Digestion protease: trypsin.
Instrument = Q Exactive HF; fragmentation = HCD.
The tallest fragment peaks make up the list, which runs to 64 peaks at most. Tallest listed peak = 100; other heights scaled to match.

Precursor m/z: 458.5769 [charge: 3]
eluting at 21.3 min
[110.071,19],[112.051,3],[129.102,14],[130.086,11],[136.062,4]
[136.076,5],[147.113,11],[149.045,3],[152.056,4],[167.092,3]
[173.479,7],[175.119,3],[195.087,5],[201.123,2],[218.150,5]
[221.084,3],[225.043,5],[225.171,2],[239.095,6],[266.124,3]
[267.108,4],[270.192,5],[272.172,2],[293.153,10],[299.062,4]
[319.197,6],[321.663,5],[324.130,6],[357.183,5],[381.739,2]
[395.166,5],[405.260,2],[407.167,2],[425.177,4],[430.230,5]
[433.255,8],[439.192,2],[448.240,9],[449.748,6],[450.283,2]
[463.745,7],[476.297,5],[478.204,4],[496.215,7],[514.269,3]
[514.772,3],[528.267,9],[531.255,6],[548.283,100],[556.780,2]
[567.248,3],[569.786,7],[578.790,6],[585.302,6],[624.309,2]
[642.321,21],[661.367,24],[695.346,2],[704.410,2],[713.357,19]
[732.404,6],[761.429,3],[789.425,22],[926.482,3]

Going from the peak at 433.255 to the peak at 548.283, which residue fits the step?
The distance between the peaks is 115.028, which fits the residue mass of aspartate (D), 115.027.

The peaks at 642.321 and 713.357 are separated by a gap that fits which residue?
The gap is 71.036, which matches alanine (A), residue mass 71.037.

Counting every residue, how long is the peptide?
Length: 12 residues.

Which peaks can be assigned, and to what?
| m/z | ion |
|---|---|
| 147.11 | y1 |
| 218.15 | y2 |
| 319.20 | y3 |
| 448.24 | y4 |
| 585.30 | y5 |
| 293.15 | y5++ |
| 642.32 | y6 |
| 321.66 | y6++ |
| 713.36 | y7 |
| 357.18 | y7++ |
| 270.19 | b2 |
| 433.26 | b3 |
| 548.28 | b4 |
| 661.37 | b5 |
| 732.40 | b6 |
| 789.43 | b7 |
| 926.48 | b8 |
| 463.75 | b8++ |
| 528.27 | b9++ |
| 578.79 | b10++ |
| 129.10 | y1-H2O |
| 130.09 | y1-NH3 |
| 201.12 | y2-NH3 |
| 430.23 | y4-H2O |
| 624.31 | y6-H2O |
| 695.35 | y7-H2O |
| 531.26 | b4-NH3 |
| 569.79 | b10-H2O++ |
| 405.26 | a3 |
| 704.41 | a6 |
| 761.43 | a7 |
| 167.09 | internal GH-CO |
| 195.09 | internal GH |
| 266.12 | internal AGH |
| 267.11 | internal HE |
| 324.13 | internal GHE |
| 395.17 | internal AGHE |
| 425.18 | internal GHET |
| 439.19 | internal HETA |
| 110.07 | immonium H |
| 136.08 | immonium Y |

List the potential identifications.
RLYDIAGHETAK, probability 0.99